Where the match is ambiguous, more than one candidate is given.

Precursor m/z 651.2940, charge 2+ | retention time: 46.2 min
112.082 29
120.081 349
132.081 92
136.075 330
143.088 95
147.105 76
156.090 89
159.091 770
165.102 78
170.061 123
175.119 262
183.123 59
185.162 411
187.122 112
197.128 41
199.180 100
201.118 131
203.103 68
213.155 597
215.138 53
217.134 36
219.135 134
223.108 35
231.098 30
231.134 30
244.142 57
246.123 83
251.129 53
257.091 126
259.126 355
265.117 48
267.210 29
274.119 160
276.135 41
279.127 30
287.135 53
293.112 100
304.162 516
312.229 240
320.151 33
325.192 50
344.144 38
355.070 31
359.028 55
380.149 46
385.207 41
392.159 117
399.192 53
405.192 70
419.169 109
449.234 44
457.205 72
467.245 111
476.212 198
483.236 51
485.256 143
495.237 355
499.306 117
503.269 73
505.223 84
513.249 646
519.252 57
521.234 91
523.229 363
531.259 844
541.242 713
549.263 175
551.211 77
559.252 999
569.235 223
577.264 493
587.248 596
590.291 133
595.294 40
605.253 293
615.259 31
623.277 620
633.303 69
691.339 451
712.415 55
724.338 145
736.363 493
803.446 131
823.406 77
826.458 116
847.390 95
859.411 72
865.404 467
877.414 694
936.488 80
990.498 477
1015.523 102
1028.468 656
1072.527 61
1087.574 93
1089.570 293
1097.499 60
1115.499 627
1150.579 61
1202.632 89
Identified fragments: imm. F = 120.081 | imm. Y = 136.075 | imm. W = 159.091 | y1 = 175.119 | a2 = 246.123 | b2 = 274.119 | y2-17 = 287.135 | y2 = 304.162 | b3-18 = 419.169 | y4 = 476.212 | y5 = 623.277 | y6 = 736.363 | y7-18 = 847.390 | y7 = 865.404 | y8 = 1028.468 | y9-18 = 1097.499 | y9 = 1115.499
Suggested sequence: WSYEIFGDER (0.99)
Mass error: +0.8 ppm | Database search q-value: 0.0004 | Observed mass: 1300.573 Da

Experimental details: Digestion protease: trypsin.